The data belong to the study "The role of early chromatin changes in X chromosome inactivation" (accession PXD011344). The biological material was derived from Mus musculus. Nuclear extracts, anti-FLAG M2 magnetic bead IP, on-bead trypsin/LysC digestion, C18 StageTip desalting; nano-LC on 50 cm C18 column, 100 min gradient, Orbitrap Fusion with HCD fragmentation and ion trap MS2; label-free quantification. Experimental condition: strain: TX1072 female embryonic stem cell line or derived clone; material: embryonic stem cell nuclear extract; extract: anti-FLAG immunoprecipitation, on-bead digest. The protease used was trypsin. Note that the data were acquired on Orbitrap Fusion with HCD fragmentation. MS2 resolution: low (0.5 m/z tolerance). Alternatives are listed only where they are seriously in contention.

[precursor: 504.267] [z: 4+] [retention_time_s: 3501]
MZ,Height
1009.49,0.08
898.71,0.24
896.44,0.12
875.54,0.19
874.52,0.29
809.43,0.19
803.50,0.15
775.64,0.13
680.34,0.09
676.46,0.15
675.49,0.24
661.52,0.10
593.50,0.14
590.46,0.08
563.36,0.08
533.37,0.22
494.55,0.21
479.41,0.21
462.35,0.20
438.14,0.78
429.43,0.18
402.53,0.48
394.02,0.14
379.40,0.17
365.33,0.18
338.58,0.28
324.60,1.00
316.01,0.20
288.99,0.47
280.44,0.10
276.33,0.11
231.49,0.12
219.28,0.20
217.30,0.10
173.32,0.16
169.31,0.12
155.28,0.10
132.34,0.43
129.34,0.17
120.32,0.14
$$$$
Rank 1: KHVNPVQALSEFKAMDSI (99%)
Modified residues: none; Formula: C89H144N24O27S; Theoretical neutral mass: 2013.0353 Da; Explained intensity: 57%; Taxon: Mus musculus; Residues whose order the peaks leave open: K1-V3, S10-A14, M15-D16
Peak assignments: 132.34 y1, 219.28 y2, 288.99 b5^2+, 338.58 b6^2+, 365.33 b3, 402.53 b7^2+, 438.14 b8^2+, 462.35 b4-NH3, 479.41 b4, 494.55 b9^2+, 593.50 b11-H2O^2+ or b16-H2O^3+, 661.52 y12-H2O^2+, 675.49 b6, 775.64 b14^2+, 803.50 b7, 874.52 b8, 875.54 b8 isotope, 898.71 b16^2+, 1009.49 y9-H2O